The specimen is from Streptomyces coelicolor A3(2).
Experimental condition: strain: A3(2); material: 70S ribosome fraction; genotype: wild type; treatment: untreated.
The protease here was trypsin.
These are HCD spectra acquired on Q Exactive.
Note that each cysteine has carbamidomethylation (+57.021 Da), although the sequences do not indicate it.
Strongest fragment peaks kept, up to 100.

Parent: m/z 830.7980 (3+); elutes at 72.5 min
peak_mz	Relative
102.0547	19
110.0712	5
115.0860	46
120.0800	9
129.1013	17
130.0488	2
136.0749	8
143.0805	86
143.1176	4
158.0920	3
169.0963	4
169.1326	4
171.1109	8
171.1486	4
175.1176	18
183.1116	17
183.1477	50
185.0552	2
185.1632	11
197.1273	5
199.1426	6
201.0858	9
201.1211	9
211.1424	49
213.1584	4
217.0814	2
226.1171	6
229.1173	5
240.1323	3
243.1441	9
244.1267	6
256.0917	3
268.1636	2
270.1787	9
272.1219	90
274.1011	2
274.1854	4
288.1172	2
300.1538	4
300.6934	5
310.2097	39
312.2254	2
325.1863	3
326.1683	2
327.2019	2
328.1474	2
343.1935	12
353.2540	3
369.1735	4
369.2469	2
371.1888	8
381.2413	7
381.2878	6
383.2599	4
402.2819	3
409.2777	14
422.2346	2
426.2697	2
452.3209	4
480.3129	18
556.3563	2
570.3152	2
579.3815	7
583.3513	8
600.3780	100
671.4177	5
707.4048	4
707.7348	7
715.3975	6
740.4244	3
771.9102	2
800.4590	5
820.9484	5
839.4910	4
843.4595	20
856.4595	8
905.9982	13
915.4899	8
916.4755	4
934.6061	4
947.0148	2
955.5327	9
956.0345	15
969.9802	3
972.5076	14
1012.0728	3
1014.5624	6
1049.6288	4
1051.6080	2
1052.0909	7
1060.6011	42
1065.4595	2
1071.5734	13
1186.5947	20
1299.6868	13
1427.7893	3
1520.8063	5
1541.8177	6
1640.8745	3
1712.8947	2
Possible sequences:
1. AAEVPIVVAVNKIDVEGADPTKVR 99%
Molecular formula: C110H188N30O35; Monoisotopic mass: 2489.3853 Da; Precursor mass error: -5.3 ppm; Explained intensity: 83%; Cleavages seen: 20 of 23; Residues the ladder does not order: G17-A18, P20-T21
Annotation: 175.1176 (y1), 274.1854 (y2), 402.2819 (y3), 600.3780 (y5), 300.6934 (y5^2), 715.3975 (y6), 843.4595 (y8), 422.2346 (y8^2), 972.5076 (y9), 1071.5734 (y10), 1186.5947 (y11), 1299.6868 (y12), 1427.7893 (y13), 1541.8177 (y14), 1640.8745 (y15), 820.9484 (y15^2), 856.4595 (y16^2), 905.9982 (y17^2), 955.5327 (y18^2), 1012.0728 (y19^2), 1060.6011 (y20^2), 740.4244 (y21^3), 143.0805 (b2), 272.1219 (b3), 371.1888 (b4), 158.0920 (y1-NH3), 583.3513 (y5-NH3), 947.0148 (y18-NH3^2), 1052.0909 (y20-NH3^2), 115.0860 (a2), 244.1267 (a3), 343.1935 (a4), 143.1176 (internal VA-CO), 169.1326 (internal VP-CO), 171.1109 (internal VA), 171.1486 (internal VV-CO), 183.1477 (internal PI-CO), 185.1632 (internal IV-CO), 197.1273 (internal VP), 199.1426 (internal VV), 201.0858 (internal AE), 201.1211 (internal EV-CO), 211.1424 (internal PI), 213.1584 (internal IV), 229.1173 (internal EV), 243.1441 (internal NK), 270.1787 (internal VVA), 300.1538 (internal AEV), 310.2097 (internal VPI), 312.2254 (internal IVV), 326.1683 (internal EVP), 327.2019 (internal PTK), 369.2469 (internal VVAV), 383.2599 (internal IVVA), 409.2777 (internal VPIV), 426.2697 (internal PTKV), 480.3129 (internal PIVVA), 579.3815 (internal PIVVAV), 102.0547 (imm(E)), 956.0345 (y18^2 isotope)